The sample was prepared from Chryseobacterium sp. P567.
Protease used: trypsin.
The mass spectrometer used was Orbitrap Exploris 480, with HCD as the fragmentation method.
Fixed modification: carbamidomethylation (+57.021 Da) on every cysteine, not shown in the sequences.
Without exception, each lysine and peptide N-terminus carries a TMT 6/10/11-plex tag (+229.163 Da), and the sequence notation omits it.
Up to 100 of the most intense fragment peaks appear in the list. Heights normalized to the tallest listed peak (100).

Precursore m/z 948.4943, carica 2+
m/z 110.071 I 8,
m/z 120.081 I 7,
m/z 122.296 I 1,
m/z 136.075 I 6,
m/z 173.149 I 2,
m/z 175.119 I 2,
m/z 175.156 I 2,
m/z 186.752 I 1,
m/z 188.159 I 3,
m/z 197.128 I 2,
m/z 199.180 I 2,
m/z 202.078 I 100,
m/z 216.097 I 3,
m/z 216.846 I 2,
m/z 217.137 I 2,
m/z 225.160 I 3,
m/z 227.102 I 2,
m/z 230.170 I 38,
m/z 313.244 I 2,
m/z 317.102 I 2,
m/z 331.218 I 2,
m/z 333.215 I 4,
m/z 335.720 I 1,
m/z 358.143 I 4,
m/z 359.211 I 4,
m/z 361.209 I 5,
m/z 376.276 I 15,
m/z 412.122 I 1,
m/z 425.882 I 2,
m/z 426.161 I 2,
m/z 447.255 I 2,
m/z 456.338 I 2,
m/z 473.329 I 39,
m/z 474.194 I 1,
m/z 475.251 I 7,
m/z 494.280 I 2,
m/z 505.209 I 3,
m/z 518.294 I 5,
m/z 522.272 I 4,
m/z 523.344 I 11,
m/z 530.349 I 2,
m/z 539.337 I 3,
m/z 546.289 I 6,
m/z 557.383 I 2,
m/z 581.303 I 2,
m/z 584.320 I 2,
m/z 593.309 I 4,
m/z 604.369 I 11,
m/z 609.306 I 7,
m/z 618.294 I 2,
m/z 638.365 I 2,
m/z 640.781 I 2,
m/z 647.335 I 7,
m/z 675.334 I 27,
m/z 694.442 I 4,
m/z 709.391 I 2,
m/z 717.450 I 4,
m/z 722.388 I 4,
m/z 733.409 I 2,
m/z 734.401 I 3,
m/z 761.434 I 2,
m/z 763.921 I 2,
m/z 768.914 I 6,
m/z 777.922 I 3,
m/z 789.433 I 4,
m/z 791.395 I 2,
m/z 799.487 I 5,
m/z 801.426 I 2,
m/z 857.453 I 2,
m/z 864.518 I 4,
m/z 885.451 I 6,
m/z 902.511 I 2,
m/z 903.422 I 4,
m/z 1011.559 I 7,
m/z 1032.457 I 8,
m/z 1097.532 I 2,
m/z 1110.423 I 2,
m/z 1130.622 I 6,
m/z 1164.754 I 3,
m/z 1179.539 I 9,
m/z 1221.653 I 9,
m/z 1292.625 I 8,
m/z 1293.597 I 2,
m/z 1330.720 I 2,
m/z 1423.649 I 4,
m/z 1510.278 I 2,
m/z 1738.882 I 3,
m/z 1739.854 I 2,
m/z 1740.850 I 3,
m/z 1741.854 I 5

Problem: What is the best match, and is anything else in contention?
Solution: MNAEPMEFIMPK (very strong)

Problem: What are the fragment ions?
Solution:
120.08 immonium F
230.17 tag ion
333.22 a1
358.14 EPM internal
361.21 b1
376.28 y1
447.26 a2
473.33 y2
475.25 b2
505.21 PMEF internal
518.29 a3
546.29 b3
604.37 y3
618.29 PMEFI internal
647.34 a4
675.33 b4
717.45 y4
864.52 y5
903.42 b6
1032.46 b7
1179.54 b8
1221.65 y8
1292.63 b9
1423.65 b10

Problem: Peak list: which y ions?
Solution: y1, y2, y3, y4, y5 and y8.

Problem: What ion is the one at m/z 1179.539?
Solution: It is b8 at m/z 1179.539: the first 8 residues (MNAEPMEF), charge 1+.